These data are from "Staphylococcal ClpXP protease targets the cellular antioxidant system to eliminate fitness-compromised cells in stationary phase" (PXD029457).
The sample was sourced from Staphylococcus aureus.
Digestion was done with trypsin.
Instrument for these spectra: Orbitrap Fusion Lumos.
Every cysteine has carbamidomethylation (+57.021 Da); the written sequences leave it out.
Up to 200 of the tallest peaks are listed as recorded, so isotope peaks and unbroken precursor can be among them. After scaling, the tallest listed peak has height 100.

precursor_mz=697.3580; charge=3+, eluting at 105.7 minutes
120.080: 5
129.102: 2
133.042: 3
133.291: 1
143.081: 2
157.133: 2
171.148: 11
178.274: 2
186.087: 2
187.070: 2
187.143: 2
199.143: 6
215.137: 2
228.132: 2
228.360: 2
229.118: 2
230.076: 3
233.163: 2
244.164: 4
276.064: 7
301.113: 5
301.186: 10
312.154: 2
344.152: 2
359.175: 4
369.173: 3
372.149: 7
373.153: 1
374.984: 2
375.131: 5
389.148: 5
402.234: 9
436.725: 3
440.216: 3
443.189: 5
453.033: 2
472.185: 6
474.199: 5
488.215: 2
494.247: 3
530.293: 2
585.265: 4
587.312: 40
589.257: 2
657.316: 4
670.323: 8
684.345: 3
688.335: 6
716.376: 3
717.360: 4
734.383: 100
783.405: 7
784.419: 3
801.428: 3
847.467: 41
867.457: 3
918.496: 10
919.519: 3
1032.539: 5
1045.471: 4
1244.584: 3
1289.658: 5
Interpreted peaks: 244.164: y2 +PK, 301.186: y3 +G, 402.234: y4 +T, 530.293: y5 +Q, 587.312: y6 +G, 734.383: y7 +F, 847.467: y8 +I, 918.496: y9 +A, 1032.539: y10 +N, 1289.658: y13 +AAD, 199.143: b2 +VV, 359.175: b3 +C, 474.199: b4 +D, 688.335: b6 +LT, 801.428: b7 +I, 129.102: y1-18, 716.376: y7-18, 717.360: y7-17, 670.323: b6-18, 783.405: b7-18, 171.148: a2, 143.081: internal AA, 186.087: internal NA, 187.070: internal AD, 187.143: internal LT-28, 215.137: internal LT, 229.118: internal DL, 230.076: internal DN, 276.064: internal CD, 301.113: internal ADN, 372.149: internal AADN, 375.131: internal VCD, 389.148: internal CDL, 488.215: internal VCDL, 120.080: F immonium, 133.042: C(cam) immonium, 373.153: internal AADN 13C
Possible peptides:
- VVCDLTIAADNAIFGQTGPK [0.99]
PTMs: only the fixed ones | Molecular formula: C91H148N24O30S | Calculated mass: 2089.0514 Da | Mass error: +0.4 ppm | Explained intensity: 83% | Bonds covered: 14 of 19 | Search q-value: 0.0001 | Species: Staphylococcus aureus | Observed mass: 2089.052 Da | Peptide ends: one end was not made by the enzyme | Stretches of unproven order: L5-T6, A8-D10, P19-K20